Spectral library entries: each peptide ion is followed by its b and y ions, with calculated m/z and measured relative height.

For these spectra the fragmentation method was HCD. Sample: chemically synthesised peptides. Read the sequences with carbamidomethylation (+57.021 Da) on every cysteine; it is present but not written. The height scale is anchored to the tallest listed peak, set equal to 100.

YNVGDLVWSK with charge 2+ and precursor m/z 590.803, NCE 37
147.113,17 [y1]
234.145,44 [y2]
278.114,100 [b2]
377.182,3 [b3]
420.224,88 [y3]
434.203,1 [b4]
519.293,16 [y4]
549.230,1 [b5]
632.377,13 [y5]
662.314,1 [b6]
747.404,5 [y6]
804.425,24 [y7]
903.493,10 [y8]
1017.536,3 [y9]

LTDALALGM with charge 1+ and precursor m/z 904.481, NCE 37
150.058,7 [y1]
207.080,18 [y2]
215.139,32 [b2]
330.166,89 [b3]
401.203,100 [b4]
514.287,15 [b5]
585.324,15 [b6]

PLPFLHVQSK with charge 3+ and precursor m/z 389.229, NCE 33
147.113,20 [y1]
211.144,46 [b2]
234.145,46 [y2]
299.669,33 [y5++]
308.197,4 [b3]
353.208,1 [b6++]
356.211,17 [y6++]
362.203,44 [y3]
429.745,27 [y7++]
455.265,6 [b4]
461.272,66 [y4]
478.272,100 [y8++]
534.814,3 [y9++]
568.349,2 [b5]
598.331,77 [y5]
711.415,65 [y6]
858.483,48 [y7]
955.536,5 [y8]

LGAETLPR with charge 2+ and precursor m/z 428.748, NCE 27
171.113,39 [b2]
175.119,3 [y1]
242.150,13 [b3]
243.655,1 [y4++]
272.172,16 [y2]
343.695,2 [y6++]
371.193,4 [b4]
372.206,2 [y7++]
385.256,11 [y3]
472.240,1 [b5]
486.303,53 [y4]
585.324,1 [b6]
615.346,35 [y5]
686.383,39 [y6]
743.405,100 [y7]

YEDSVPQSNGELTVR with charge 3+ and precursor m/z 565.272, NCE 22
175.119,10 [y1]
293.113,15 [b2]
408.140,12 [b3]
438.233,8 [y8++]
488.319,13 [y4]
550.788,100 [y10++]
594.241,29 [b5]
674.383,20 [y6]
788.426,10 [y7]
875.458,12 [y8]

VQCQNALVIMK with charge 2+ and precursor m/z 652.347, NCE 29
147.113,26 [y1]
228.134,80 [b2]
278.153,42 [y2]
388.165,15 [b3]
391.237,38 [y3]
490.306,25 [y4]
538.783,18 [y9++]
602.812,8 [y10++]
674.427,16 [y6]
701.304,4 [b6]
788.470,28 [y7]
814.388,5 [b7]
913.456,6 [b8]
916.528,27 [y8]
1026.540,2 [b9]
1076.559,100 [y9]

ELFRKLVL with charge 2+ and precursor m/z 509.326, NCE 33
132.102,36 [y1]
231.170,67 [y2]
243.134,25 [b2]
388.263,15 [y6++]
394.245,64 [b6++]
443.779,70 [b7++]
444.805,28 [y7++]
546.303,11 [b4]
628.450,17 [y5]
674.398,77 [b5]
775.519,94 [y6]
787.482,100 [b6]
886.551,38 [b7]
888.603,13 [y7]